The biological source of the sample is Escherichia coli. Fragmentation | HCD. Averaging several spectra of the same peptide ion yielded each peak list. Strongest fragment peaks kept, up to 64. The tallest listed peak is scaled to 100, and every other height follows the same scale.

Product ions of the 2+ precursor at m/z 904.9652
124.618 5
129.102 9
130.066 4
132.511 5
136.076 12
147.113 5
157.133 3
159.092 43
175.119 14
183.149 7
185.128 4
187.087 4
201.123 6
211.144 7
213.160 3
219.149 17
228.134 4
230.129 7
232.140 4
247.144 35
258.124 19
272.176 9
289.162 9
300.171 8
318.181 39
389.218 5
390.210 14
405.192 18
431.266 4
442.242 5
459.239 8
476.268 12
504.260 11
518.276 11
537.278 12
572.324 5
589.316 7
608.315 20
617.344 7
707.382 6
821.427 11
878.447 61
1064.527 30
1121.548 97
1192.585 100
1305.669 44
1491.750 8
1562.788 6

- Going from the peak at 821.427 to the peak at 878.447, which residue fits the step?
  The match is glycine (G): gap 57.020, residue mass 57.021.

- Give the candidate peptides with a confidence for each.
  VFAWLAGWGNVAFTGGR, 99%

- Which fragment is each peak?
  175.119 (y1), 232.140 (y2), 289.162 (y3), 390.210 (y4), 537.278 (y5), 608.315 (y6), 707.382 (y7), 821.427 (y8), 878.447 (y9), 1064.527 (y10), 1121.548 (y11), 1192.585 (y12), 1305.669 (y13), 1491.750 (y14), 1562.788 (y15), 247.144 (b2), 318.181 (b3), 504.260 (b4), 617.344 (b5), 300.171 (b3-H2O), 219.149 (a2), 476.268 (a4), 157.133 (LA-CO internal), 185.128 (LA internal), 230.129 (AW-CO internal), 258.124 (AW internal), 405.192 (FAW internal), 442.242 (AWLA internal), 518.276 (FAWL internal), 159.092 (immonium W)

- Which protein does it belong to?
  Glycerol uptake facilitator protein (glpF, P0AER0), residues 212 to 228.

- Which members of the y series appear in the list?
  y1, y2, y3, y4, y5, y6, y7, y8, y9, y10, y11, y12, y13, y14 and y15.

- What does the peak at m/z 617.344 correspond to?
  For m/z 617.344, the assignment is b5: the first 5 residues (VFAWL), charge 1+.

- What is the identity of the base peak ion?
  The ion observed at m/z 1192.585 is y12. It represents the last 12 residues (AGWGNVAFTGGR), charge 1+.